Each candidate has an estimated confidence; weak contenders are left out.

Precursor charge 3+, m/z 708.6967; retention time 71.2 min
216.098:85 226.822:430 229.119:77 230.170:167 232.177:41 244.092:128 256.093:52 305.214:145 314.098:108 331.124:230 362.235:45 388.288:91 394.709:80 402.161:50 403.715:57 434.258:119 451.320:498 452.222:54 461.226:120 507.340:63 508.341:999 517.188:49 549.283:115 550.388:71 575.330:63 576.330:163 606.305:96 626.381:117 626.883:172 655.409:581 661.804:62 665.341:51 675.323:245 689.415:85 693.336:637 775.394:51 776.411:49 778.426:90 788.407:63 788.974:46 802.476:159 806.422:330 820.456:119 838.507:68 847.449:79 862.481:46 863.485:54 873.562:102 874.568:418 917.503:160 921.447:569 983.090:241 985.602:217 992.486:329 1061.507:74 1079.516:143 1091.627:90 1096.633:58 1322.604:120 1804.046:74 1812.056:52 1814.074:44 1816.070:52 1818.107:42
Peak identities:
451.320	y1
508.341	y2
655.409	y3
802.476	y4
917.503	y5
788.407	y12^2
434.258	b1
549.283	b2
606.305	b3
693.336	b4
806.422	b5
921.447	b6
992.486	b7
1079.516	b8
1322.604	b10
675.323	b4-H2O
1061.507	b8-H2O
665.341	a4
778.426	a5
216.098	int. SQ
229.119	int. ID
244.092	int. QD
331.124	int. SQD
402.161	int. DASQ
305.214	tag ion
Suggested sequence: [TMTpro]-EDGSIDASQDFFGK[TMTpro] (confidence 99%)
Modified residues: a TMTpro tag on the N-terminus and a TMTpro tag on K14
Formula: C81[13C]14H144N18[15N]4O32
Intensity explained: 60%
Backbone bonds with an ion: 13 of 13
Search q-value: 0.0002
Observed mass: 2123.068 Da

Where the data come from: This one is from Bdellovibrio bacteriovorus HD100. Sample conditions: strain: HD100 and K-12 MG1655; material: cell pellet; genotype: wild type; medium: Ca/HEPES buffer. Protease for the digest: trypsin. MS used: Orbitrap Fusion Lumos.